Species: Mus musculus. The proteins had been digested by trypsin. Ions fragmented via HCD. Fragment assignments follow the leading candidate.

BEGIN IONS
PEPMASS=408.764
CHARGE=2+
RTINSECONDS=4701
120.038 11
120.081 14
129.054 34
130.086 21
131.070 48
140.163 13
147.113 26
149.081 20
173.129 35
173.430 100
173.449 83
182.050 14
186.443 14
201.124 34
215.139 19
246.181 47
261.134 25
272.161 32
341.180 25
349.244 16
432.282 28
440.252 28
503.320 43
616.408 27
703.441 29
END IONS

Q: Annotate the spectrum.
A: 147.113 is y1 +K; 246.181 is y2 +V; 432.282 is y4 +SV; 503.320 is y5 +A; 616.408 is y6 +L; 703.441 is y7 +S; 201.124 is b2 +LS; 130.086 is y1-NH3; 173.129 is a2; 272.161 is SLA internal

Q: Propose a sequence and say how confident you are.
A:
1. LSLASVVK (0.99)

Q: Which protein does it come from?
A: Fibronectin type III domain-containing protein 8 (Fndc8, Q9D2H8), residues 120 to 127.